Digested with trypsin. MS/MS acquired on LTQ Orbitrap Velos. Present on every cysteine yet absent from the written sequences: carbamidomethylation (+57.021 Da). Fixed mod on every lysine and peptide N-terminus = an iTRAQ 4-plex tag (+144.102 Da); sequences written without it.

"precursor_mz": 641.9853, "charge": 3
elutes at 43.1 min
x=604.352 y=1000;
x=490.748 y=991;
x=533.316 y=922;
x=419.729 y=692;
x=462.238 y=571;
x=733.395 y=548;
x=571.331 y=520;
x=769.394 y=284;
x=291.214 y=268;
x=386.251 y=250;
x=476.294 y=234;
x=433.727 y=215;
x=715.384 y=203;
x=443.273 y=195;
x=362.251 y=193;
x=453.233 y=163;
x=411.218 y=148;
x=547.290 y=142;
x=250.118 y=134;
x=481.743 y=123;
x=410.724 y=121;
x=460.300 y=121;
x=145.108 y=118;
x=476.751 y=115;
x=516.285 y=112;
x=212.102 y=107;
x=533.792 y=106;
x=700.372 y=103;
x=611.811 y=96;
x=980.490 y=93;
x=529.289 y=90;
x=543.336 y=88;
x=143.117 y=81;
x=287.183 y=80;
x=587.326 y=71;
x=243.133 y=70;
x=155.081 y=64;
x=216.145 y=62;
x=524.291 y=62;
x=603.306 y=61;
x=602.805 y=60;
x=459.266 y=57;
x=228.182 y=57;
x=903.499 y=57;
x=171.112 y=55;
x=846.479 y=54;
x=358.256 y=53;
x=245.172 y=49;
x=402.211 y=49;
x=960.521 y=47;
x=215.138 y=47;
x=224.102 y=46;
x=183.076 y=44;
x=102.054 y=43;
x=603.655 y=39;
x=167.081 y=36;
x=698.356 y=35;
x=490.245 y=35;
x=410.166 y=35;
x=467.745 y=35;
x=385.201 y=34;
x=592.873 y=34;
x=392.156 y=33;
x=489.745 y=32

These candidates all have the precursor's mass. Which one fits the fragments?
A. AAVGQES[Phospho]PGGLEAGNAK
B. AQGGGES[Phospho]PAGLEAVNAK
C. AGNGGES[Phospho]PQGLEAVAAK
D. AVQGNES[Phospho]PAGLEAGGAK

A, peptide AAVGQES[Phospho]PGGLEAGNAK. The matched b and y ions number 16 for A, 4 for B, 3 for C and 7 for D.

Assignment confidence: very high
Peak annotations: 291.214 (y1), 362.251 (y2), 476.294 (y3), 533.316 (y4), 604.352 (y5), 733.395 (y6), 846.479 (y7), 903.499 (y8), 960.521 (y9), 529.289 (y10++), 216.145 (b1), 287.183 (b2), 386.251 (b3), 443.273 (b4), 571.331 (b5), 700.372 (b6), 459.266 (y3-NH3), 516.285 (y4-NH3), 587.326 (y5-NH3), 715.384 (y6-H2O), 769.394 (b7-H3PO4), 980.490 (b10-H3PO4), 358.256 (a3), 543.336 (a5), 143.117 (internal AV-CO), 155.081 (internal PG), 171.112 (internal AV), 212.102 (internal PGG), 215.138 (internal LE-CO), 243.133 (internal LE), 102.054 (E immonium), 145.108 (intact tag)